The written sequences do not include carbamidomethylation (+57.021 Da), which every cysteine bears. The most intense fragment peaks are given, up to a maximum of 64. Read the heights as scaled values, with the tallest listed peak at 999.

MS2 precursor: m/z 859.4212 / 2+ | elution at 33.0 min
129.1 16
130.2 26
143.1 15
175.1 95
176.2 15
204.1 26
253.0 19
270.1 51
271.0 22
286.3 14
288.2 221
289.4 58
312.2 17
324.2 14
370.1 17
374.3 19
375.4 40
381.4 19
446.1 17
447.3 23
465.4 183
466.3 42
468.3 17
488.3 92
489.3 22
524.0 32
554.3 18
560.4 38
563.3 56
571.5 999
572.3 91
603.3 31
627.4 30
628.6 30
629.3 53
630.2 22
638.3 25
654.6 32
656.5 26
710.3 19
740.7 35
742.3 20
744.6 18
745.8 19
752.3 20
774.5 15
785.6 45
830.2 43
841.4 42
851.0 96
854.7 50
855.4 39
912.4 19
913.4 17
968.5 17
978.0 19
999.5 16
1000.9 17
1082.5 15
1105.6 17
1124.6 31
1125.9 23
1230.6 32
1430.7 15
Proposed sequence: STVSSDPDAVRDAELR (almost certain)
Mods: none
Formula: C69H116N22O29
Calculated monoisotopic mass: 1716.8279 Da
Bond coverage: 5 of 15
From protein: F420H(2)-dependent biliverdin reductase (MSMEI_3790, I7FNG8)
Location: 90-105
Labelled peaks: y1 at 175.1, b3-18 at 270.1, b3 or y2 at 288.2, y8(2+) at 465.4, y4 at 488.3, y4 isotope at 489.3, y10(2+) at 571.5, y5 at 603.3, y6-17 at 742.3, y7-17 at 841.4, y10-17 at 1124.6, b12 at 1230.6

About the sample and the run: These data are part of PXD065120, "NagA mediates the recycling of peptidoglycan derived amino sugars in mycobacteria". Organism(s): Mycolicibacterium smegmatis. Sample details: material: whole cells; medium: Middlebrook 7H9; time: mid-exponential phase (OD600 0.8); genotype: wild type. Enzyme: trypsin. Mass spectrometer used: Orbitrap Fusion. Expect fragment mass errors of up to 0.5 m/z.